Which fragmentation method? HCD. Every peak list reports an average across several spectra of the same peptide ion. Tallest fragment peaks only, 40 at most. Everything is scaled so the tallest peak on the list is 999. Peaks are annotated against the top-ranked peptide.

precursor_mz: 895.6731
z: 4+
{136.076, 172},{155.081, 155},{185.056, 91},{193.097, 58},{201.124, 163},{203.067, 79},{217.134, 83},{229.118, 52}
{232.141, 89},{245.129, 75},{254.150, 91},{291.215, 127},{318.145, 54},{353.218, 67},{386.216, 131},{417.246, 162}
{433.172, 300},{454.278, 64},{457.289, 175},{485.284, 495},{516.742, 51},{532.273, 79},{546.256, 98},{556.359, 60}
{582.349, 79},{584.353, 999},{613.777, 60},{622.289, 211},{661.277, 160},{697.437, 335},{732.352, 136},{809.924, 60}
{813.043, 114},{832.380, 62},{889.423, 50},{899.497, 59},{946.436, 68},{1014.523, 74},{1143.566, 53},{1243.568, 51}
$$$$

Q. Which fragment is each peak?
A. 417.246 = y3, 532.273 = y4, 732.352 = y6, 516.742 = y8^2, 1243.568 = y10, 622.289 = y10^2, 832.380 = y13^2, 946.436 = y15^2, 813.043 = y20^3, 232.141 = b1, 386.216 = b3, 485.284 = b4, 584.353 = b5, 697.437 = b6, 899.497 = b8, 1014.523 = b9, 1143.566 = b10, 613.777 = y10-NH3^2, 457.289 = a4, 556.359 = a5, 155.081 = internal-PG, 185.056 = internal-SD-H2O, 201.124 = internal-IS, 203.067 = internal-SD, 229.118 = internal-DL, 254.150 = internal-PGV, 318.145 = internal-PGY, 353.218 = internal-PGVV, 433.172 = internal-PGYD, 546.256 = internal-PGYDL, 661.277 = internal-PGYDLD, 136.076 = immonium Y

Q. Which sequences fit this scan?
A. [iTRAQ4plex]-SPGVVISDDEPGYDLDLFC[Carbamidomethyl]IPNHYAEDLER (prob. 0.99)